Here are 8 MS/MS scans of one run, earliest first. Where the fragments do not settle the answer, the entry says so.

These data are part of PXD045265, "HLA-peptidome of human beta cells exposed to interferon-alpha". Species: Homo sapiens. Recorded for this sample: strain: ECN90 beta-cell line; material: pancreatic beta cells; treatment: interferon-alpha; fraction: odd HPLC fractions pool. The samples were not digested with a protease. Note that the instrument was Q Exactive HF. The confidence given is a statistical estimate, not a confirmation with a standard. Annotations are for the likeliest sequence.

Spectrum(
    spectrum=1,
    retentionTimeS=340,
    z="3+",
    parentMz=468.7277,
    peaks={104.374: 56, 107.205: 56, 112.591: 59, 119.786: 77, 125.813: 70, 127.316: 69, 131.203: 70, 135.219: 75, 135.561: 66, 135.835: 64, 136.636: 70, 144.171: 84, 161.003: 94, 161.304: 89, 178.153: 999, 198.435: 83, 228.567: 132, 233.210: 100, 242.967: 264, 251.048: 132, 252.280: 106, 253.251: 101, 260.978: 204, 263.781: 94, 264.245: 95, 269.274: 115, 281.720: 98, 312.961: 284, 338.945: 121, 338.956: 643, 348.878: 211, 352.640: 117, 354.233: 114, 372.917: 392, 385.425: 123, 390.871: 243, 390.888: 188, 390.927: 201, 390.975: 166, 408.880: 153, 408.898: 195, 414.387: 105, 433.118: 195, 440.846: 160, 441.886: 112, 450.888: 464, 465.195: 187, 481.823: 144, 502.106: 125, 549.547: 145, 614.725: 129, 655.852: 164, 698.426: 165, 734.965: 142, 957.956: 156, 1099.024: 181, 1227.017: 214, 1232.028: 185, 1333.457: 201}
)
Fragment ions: no assignments
Call: unknown

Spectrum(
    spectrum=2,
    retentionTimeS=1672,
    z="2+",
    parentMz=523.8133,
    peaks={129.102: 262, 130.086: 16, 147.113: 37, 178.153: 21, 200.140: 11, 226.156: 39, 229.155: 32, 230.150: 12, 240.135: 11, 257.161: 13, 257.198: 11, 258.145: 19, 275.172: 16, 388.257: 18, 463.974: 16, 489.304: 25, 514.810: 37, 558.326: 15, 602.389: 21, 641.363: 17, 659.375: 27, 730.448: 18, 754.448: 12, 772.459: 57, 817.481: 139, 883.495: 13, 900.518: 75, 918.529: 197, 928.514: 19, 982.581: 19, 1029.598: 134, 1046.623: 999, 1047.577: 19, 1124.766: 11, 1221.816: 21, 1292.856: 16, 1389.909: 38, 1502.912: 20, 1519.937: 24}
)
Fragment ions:
  129.102 y(1)-H2O
  130.086 y(1)-NH3
  147.113 y(1)
  230.150 b(2)
  257.161 y(2)-H2O
  258.145 y(2)-NH3
  275.172 y(2)
  514.810 precursor-H2O^2
  754.448 b(7)-H2O
  772.459 b(7)
  817.481 y(7)
  883.495 b(8)-NH3
  900.518 b(8)
  1046.623 precursor
Call: TKTVKDVQK - 0.80; or KGSSVLSIKQ - 0.05

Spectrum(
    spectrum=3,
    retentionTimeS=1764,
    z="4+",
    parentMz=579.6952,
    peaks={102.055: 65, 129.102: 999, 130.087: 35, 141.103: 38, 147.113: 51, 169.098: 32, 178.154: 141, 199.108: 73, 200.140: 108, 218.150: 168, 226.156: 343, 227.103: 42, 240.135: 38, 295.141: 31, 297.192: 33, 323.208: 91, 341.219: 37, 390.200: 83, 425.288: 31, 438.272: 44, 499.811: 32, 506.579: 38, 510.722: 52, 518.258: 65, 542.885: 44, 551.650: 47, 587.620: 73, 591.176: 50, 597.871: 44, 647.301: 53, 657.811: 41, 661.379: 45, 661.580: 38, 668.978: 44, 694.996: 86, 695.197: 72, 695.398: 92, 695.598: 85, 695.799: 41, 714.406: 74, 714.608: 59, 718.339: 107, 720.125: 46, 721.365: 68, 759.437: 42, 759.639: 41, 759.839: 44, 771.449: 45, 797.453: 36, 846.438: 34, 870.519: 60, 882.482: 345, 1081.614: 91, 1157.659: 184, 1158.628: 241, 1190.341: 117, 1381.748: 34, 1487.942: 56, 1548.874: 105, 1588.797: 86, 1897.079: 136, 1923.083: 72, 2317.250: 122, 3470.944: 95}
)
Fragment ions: no assignments
Call: no confident match

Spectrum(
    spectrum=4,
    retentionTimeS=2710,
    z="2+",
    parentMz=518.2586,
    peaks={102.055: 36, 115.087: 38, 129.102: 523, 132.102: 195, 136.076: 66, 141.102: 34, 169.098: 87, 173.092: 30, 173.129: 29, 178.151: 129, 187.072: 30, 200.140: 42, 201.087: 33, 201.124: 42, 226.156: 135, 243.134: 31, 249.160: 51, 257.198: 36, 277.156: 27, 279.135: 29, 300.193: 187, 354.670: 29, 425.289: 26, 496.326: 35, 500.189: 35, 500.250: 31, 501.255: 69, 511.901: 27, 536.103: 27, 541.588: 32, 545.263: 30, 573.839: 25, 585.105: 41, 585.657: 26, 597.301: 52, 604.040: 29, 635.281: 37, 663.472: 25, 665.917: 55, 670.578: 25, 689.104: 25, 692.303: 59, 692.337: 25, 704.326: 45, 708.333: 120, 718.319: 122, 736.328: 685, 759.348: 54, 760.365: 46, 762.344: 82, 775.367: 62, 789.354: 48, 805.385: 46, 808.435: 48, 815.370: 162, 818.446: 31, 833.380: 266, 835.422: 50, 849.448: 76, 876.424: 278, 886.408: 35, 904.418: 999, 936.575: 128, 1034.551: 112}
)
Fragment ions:
  102.055 imm E
  132.102 y(1)
  136.076 imm Y
  141.102 int PA-CO
  169.098 int PA
  187.072 b(2)
  300.193 y(3)
  635.281 b(5)
  708.333 a(6)
  718.319 b(6)-H2O
  736.328 b(6)
  805.385 a(7)
  815.370 b(7)-H2O
  833.380 b(7)
  849.448 y(7)
  876.424 a(8)
  886.408 b(8)-H2O
  904.418 b(8)
Call: GEERYTPAI - 0.85
Cleavages seen: 5 of 8; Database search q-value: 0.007

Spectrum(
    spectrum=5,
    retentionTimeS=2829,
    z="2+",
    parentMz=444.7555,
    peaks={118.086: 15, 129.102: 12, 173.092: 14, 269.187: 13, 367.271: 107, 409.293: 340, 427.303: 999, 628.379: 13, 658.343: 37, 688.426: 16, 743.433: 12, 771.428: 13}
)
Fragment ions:
  118.086 y(1)
  173.092 a(2)
  658.343 b(6)
  688.426 y(6)
  743.433 a(7)
  771.428 b(7)
Call: AETKDLLV - 0.80

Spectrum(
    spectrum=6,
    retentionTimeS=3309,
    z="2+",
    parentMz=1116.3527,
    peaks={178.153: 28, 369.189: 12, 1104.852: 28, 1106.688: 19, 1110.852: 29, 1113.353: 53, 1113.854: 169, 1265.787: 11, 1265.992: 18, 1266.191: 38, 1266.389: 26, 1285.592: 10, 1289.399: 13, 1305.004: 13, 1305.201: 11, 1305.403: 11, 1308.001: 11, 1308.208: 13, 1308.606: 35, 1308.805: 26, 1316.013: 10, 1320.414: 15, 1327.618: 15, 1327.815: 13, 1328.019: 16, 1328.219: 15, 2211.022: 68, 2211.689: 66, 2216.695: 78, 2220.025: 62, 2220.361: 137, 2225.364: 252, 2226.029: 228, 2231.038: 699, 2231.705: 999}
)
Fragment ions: no assignments
Call: not identified

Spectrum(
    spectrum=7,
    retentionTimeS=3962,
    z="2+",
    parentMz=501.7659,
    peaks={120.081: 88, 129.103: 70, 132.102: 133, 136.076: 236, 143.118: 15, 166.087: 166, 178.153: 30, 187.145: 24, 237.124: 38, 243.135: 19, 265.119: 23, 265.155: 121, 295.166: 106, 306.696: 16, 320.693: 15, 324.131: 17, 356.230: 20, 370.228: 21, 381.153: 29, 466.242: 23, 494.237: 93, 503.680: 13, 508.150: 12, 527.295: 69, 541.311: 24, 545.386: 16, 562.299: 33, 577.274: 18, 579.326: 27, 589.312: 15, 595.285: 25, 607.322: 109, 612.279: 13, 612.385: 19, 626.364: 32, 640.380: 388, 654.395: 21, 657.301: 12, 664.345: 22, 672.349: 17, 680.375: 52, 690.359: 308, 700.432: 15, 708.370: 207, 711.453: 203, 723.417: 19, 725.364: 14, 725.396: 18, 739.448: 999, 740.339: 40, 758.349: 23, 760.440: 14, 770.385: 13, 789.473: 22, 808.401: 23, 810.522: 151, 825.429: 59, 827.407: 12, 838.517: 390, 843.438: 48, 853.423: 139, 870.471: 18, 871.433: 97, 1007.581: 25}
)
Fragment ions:
  132.102 y(1)
  136.076 imm Y
  295.166 y(2)
  324.131 b(3)
  381.153 b(4)
  466.242 a(5)
  494.237 b(5)
  579.326 a(6)
  589.312 b(6)-H2O
  607.322 b(6)
  680.375 a(7)
  690.359 b(7)-H2O
  708.370 b(7)
  843.438 a(8)
  853.423 b(8)-H2O
  871.433 b(8)
Call: GEHGLLTYI - 0.95
Cleavages seen: 6 of 8; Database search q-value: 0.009

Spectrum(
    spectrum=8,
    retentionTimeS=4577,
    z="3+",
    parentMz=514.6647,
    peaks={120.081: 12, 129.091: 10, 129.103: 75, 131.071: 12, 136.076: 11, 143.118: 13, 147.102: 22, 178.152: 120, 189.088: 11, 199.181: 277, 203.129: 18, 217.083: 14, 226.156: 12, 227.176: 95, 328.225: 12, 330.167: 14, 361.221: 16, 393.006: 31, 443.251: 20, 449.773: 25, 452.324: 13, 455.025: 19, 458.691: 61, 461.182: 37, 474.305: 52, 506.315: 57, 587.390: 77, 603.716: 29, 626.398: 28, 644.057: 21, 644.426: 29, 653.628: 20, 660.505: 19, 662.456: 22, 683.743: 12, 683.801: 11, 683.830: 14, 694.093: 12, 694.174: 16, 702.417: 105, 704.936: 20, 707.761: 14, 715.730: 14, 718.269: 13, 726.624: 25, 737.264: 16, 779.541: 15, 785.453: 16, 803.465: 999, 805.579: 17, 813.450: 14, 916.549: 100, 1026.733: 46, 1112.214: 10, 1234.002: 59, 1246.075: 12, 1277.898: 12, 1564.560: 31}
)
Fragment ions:
  120.081 imm F
  129.103 b(2)^2
  199.181 int II-CO
  227.176 int II
  328.225 y(3)
  702.417 y(7)
  785.453 y(8)-H2O
  803.465 y(8)
Call: KKLKALGTGFGIIPV - 0.35